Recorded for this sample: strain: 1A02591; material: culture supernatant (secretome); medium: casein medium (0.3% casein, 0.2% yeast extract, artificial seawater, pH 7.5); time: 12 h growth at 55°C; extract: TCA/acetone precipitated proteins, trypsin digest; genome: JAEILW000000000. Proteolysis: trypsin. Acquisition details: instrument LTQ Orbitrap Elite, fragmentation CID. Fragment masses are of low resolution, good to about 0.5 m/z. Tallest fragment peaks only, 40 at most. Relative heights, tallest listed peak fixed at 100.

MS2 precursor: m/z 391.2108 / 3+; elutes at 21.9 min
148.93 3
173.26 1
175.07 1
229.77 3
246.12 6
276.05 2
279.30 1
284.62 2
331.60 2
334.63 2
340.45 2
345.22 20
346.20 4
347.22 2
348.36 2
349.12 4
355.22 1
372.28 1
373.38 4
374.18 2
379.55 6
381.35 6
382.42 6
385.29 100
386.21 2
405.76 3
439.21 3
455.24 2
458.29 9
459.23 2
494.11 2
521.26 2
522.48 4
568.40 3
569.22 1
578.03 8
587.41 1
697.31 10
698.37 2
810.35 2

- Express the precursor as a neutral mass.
  1170.611 Da [(m/z − 1.00728) × 3].

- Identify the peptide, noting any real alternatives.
  QGNREEIVAR
Probability: 99%

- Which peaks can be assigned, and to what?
  prec-H2O+++ at 385.29 | y3+ at 345.22 | b6-NH3+ at 697.31 | y4+ at 458.29 | y2+ at 246.12 | y9++ at 522.48 | y4++ at 229.77 | b4-NH3+ at 439.21 | y4+ iso1 at 459.23 | b7-NH3+ at 810.35 | y5+ at 587.41